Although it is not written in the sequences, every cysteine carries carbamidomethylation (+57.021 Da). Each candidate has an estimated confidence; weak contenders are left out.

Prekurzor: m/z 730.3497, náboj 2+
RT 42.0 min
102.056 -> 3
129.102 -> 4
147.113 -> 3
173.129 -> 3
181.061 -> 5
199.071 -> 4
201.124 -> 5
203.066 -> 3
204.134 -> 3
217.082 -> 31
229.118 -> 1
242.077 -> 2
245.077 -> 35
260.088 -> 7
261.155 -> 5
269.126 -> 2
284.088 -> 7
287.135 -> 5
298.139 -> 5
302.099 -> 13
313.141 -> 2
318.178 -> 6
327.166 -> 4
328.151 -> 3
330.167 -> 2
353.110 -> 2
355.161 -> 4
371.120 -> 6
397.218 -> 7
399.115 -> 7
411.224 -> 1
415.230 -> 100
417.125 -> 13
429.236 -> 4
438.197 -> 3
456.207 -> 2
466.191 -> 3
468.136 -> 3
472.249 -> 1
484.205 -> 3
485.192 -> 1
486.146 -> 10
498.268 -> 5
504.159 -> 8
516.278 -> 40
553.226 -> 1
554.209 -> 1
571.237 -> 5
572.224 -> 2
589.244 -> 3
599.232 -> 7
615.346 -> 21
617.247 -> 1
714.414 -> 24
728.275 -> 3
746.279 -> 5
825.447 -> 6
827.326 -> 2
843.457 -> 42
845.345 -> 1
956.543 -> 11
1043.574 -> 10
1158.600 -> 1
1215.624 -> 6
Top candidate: DEGDSIEVVTPGGGK, probability 99%
Modified residues: none
Molecular formula: C60H98N16O26
Share of listed intensity explained: 85%
Protein match: Transcription elongation factor GreA (greA, A1AZ46)
Protein positions: 132-146
Species: Paracoccus denitrificans
Observed mass: 1458.685 Da
Peak identities: 415.230 y5; 843.457 y9; 516.278 y6; 245.077 b2; 217.082 a2; 714.414 y8; 615.346 y7; 302.099 b3; 417.125 b4; 956.543 y10; 1043.574 y11; 486.146 b5-H2O; 504.159 b5; 284.088 b3-H2O; 599.232 b6-H2O; 399.115 b4-H2O; 260.088 internal GDS; 318.178 y4; 825.447 y9-H2O; 1215.624 y13; 746.279 b7; 498.268 y6-H2O; 201.124 internal SI; 261.155 y3; 129.102 y1-H2O; 429.236 internal SIEV; 589.244 a6; 203.066 internal DS; 147.113 y1; 102.056 imm. E; 204.134 y2; 728.275 b7-H2O; 173.129 internal SI-CO; 330.167 internal SIE; 269.126 internal PGGG; 242.077 internal GDS-H2O; 617.247 b6; 1158.600 y12; 229.118 internal EV; 845.345 b8

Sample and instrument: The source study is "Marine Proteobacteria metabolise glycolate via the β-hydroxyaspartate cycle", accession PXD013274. The origin of the sample is Paracoccus denitrificans PD1222. The peptides result from digestion with trypsin. Acquired on Q Exactive.